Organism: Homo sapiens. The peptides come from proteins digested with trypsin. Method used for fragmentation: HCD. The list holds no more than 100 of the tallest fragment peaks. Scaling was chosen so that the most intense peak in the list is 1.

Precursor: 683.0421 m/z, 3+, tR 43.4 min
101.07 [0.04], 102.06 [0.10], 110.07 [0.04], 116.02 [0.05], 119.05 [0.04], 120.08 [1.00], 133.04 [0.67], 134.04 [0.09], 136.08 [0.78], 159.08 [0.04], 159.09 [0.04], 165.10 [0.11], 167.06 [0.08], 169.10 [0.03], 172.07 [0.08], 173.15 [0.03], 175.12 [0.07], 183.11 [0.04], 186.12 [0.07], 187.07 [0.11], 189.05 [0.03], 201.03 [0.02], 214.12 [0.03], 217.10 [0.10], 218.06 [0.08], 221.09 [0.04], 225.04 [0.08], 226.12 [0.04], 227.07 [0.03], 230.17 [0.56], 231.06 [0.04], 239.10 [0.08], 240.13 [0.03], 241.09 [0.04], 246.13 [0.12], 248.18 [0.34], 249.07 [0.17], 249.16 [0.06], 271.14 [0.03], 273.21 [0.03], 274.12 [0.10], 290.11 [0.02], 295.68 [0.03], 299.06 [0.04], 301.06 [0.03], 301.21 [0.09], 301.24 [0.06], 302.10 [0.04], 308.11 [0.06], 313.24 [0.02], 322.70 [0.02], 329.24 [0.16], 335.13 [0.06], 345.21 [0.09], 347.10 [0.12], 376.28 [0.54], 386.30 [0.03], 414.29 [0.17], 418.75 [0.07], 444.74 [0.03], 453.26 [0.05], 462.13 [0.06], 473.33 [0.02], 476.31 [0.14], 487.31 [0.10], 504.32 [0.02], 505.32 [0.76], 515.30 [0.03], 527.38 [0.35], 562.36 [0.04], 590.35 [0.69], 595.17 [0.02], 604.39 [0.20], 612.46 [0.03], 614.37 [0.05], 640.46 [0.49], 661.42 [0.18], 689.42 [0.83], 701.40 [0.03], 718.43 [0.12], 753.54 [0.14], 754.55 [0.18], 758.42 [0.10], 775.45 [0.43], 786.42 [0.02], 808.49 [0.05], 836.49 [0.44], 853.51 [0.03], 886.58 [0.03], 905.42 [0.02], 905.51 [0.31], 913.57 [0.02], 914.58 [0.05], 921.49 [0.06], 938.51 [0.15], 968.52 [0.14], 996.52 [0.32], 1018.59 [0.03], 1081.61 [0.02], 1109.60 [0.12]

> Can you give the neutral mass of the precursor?
2046.104 Da, calculated as (m/z − 1.00728) × 3.

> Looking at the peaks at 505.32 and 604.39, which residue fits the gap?
The two peaks differ by 99.07; this matches valine (V), residue mass 99.07.

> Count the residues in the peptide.
It contains 13 residues.

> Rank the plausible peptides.
(+229.16)-VFNVFC(+57.02)LYGNVEK(+229.16)
Confidence: confident

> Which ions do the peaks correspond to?
mz,ion
102.06,imm. E
120.08,imm. F
133.04,imm. C(cam)
134.04,imm. C(cam)+i
136.08,imm. Y
172.07,GN internal
186.12,NV-28 internal
214.12,NV internal
221.09,YG internal
230.17,cleaved tag
246.13,C(+57.02)L-28 internal
271.14,GNV internal
274.12,C(+57.02)L internal
301.24,a1
308.11,FC(+57.02) internal
329.24,b1
335.13,YGN internal
376.28,y1
476.31,b2
487.31,y2-18
505.32,y2
562.36,a3
590.35,b3
604.39,y3
661.42,a4
689.42,b4
701.40,y4-17
718.43,y4
758.42,y5-17
775.45,y5
808.49,a5
836.49,b5
921.49,y6-17
938.51,y6
968.52,a6
996.52,b6
1081.61,a7
1109.60,b7

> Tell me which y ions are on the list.
y1, y2, y3, y4, y5 and y6.

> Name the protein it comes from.
Heterogeneous nuclear ribonucleoprotein L (HNRNPL, P14866), residues 399 to 411.

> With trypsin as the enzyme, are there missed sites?
Count: 0.

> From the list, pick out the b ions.
b1, b2, b3, b4, b5, b6 and b7.